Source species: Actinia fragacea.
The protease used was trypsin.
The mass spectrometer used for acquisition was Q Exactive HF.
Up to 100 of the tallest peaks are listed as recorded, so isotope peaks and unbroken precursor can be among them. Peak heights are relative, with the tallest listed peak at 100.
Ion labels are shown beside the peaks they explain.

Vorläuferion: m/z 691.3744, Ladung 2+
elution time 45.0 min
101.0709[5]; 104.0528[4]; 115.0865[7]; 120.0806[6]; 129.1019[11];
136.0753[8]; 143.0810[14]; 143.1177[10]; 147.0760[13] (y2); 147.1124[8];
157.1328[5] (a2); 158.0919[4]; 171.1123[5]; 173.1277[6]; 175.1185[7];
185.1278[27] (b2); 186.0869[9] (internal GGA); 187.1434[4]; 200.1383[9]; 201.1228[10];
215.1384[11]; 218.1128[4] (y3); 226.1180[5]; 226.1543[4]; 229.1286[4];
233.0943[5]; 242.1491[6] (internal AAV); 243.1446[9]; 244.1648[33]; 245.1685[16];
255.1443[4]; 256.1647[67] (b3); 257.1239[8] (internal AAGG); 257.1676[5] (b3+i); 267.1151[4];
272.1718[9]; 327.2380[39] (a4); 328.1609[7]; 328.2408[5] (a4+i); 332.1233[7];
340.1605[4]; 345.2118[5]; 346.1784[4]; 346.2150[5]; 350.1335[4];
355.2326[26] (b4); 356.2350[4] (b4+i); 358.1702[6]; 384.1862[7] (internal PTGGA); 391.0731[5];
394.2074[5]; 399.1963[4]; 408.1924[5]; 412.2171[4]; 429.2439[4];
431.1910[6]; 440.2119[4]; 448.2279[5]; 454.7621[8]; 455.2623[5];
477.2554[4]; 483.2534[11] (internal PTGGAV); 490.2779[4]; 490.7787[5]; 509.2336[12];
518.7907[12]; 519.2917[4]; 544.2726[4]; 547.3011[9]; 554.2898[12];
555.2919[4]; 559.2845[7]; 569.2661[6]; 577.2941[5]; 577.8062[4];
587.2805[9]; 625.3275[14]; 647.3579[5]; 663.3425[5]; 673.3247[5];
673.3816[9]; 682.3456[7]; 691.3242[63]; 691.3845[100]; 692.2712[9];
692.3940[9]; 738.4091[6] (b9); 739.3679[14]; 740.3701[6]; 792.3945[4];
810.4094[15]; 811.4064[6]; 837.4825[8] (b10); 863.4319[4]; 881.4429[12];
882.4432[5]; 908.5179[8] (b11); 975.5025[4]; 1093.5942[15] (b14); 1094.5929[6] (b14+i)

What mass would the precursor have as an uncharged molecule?
The calculation (m/z − 1.00728) × 2 returns 1380.734 Da.

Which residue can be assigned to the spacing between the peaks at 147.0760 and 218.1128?
Observed difference: 71.0368. Matching residue: alanine (A). Residue mass: 71.0371.

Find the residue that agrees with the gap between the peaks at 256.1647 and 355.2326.
Gap of 99.0679 observed, consistent with residue mass 99.0684 for valine (V).

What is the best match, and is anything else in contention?
- LAAVPTGGAVAAGGAAAG | 0.99

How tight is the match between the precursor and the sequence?
The error is -1.4 ppm relative to the theoretical m/z of 691.3753.

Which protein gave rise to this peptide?
Large ribosomal subunit protein P2 (LOC116290375, A0A6P8HDX6, Actinia tenebrosa), residues 62 to 79.

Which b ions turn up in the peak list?
b2, b3, b4, b9, b10, b11 and b14.

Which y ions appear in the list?
y2 and y3.